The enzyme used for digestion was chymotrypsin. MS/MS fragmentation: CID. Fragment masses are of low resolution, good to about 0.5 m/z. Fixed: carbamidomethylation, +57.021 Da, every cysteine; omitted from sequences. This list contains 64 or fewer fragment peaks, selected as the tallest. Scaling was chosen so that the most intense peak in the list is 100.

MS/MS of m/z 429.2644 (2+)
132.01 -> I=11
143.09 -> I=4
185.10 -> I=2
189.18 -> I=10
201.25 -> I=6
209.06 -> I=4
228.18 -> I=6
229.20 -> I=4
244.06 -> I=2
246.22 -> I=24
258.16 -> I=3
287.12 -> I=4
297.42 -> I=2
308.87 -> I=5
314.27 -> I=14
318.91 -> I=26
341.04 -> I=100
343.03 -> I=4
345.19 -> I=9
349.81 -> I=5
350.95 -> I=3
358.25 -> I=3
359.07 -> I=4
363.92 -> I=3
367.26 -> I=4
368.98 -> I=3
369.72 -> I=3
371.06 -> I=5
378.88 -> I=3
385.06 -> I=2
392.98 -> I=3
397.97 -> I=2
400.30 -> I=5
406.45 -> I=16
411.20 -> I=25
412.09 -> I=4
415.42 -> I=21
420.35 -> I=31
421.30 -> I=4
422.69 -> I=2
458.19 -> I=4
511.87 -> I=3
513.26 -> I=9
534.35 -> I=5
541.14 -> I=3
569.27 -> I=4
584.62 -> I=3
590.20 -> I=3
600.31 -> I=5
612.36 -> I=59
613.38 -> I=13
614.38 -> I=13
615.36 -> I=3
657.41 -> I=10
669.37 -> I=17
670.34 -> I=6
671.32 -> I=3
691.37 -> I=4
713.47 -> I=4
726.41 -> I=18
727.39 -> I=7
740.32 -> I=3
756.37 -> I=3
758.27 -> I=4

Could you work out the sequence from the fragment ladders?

Given a precursor m/z of 429.2644 and a charge of 2+, the neutral mass equals 856.514 Da.

y ions read from the C-terminal end; the starting point is water plus a proton (19.018):
y1 132.01: +112.99 = L/I
y2 189.18: +57.17 = G
y3 246.22: +57.04 = G
y4 345.19: +98.97 = V
y5 458.19: +113.00 = L/I
y6 614.38: +156.19 = R
y7 713.47: +99.09 = V
Beyond the last y ion, up to the whole peptide (MH+): 144.05 = possibly G + S (order not shown)

b series (read from the N-terminus; start 1.007, a proton):
b? 244.06: +243.05 = possibly D + K/Q, or E + N, or G + W, or R + S (order not shown)
b? 400.30: +156.24 = R
b? 513.26: +112.96 = L/I
b? 612.36: +99.10 = V
b? 669.37: +57.01 = G
b? 726.41: +57.04 = G
Beyond the last b ion, up to the whole peptide (MH+, less water): 113.10 = L/I

Sequence with mass gaps: (144.05 Da)VRLVGGL. Any L could be I.

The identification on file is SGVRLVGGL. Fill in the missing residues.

144.05 Da is SG, whose residues add up to 144.053.
Whole peptide: calculated 856.513 Da, measured 856.514.

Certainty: confident, 99%
Assigned peaks:
y1 +L 132.01
y2 +G 189.18
y3 +G 246.22
y4 +V 345.19
y5 +L 458.19
y6 +R 614.38
y7 +V 713.47
b3 +SGV 244.06
b4 +R 400.30
b5 +L 513.26
b6 +V 612.36
b7 +G 669.37
b8 +G 726.41
prec-H2O^2 420.35
b6 isotope 613.38
y6 isotope 615.36
b7 isotope 670.34
b8 isotope 727.39